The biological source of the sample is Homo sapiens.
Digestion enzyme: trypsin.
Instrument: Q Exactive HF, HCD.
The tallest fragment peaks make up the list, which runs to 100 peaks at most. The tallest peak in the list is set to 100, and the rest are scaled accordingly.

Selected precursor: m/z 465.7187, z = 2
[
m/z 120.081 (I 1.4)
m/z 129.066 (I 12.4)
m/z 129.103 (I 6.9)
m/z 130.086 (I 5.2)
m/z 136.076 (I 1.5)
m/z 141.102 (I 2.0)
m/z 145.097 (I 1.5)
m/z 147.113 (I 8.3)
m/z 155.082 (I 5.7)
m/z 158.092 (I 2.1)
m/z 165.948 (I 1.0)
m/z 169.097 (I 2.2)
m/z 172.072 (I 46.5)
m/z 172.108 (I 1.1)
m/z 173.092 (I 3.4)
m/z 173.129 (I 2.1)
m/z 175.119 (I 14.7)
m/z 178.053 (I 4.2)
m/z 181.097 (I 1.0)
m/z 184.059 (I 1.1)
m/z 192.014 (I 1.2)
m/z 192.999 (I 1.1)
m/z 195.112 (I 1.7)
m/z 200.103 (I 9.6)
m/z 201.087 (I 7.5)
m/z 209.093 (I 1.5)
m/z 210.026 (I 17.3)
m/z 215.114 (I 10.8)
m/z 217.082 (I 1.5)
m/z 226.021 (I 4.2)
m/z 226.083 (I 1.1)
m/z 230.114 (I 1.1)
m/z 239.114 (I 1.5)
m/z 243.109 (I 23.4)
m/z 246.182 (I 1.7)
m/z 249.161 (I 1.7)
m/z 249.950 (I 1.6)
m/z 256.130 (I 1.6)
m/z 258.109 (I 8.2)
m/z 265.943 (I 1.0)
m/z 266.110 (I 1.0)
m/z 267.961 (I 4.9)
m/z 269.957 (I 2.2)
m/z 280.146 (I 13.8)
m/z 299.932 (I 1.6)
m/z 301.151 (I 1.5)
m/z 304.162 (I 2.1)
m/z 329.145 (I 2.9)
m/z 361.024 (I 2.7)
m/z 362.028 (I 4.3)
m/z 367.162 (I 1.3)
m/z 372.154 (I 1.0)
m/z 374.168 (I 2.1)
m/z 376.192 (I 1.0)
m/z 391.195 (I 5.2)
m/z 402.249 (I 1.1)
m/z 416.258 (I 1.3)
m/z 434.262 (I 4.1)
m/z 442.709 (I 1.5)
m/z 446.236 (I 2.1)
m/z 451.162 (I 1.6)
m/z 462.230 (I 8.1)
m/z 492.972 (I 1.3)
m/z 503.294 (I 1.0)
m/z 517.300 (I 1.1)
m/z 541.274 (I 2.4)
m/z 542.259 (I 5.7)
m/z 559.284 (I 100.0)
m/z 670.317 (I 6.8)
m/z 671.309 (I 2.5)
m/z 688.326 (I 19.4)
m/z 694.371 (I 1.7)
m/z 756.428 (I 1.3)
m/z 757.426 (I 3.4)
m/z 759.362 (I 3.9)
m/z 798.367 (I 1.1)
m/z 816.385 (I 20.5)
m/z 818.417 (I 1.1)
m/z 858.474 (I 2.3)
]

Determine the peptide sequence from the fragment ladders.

Precursor: m/z 465.7187; charge: 2+; neutral mass: 929.423 Da.

y ions read from the C-terminal end; the starting point is water plus a proton (19.018):
y1 175.119: +156.101 = R
y2 304.162: +129.043 = E
y3 391.195: +87.033 = S
y4 462.230: +71.035 = A
y5 559.284: +97.054 = P
y6 688.326: +129.042 = E
y7 759.362: +71.036 = A
y8 816.385: +57.023 = G
Final y -> MH+: 114.05 = tentatively N, or G + G

With a proton (1.007) as the starting point, the b ladder from the N-terminus reads:
b2 172.072: +171.065 = maybe G + N; order not shown
b3 243.109: +71.037 = A
b4 372.154: +129.045 = E

So far the sequence reads [114.05]GAEPASER, with masses in place of the unread parts.

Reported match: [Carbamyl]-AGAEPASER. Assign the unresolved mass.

[Carbamyl]-A weighs 114.043, for the gap of 114.05.
The peptide's calculated mass is 929.420 Da.

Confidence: 0.85
Ion assignments: 175.119 y1, 304.162 y2, 391.195 y3, 462.230 y4, 559.284 y5, 280.146 y5++, 688.326 y6, 759.362 y7, 816.385 y8, 172.072 b2, 243.109 b3, 372.154 b4, 158.092 y1-NH3, 374.168 y3-NH3, 541.274 y5-H2O, 542.259 y5-NH3, 670.317 y6-H2O, 798.367 y8-H2O, 215.114 a3, 129.066 GA internal, 141.102 PA-CO internal, 169.097 PA internal, 173.092 AE-CO internal, 201.087 AE internal, 217.082 SE internal, 256.130 PAS internal, 258.109 GAE internal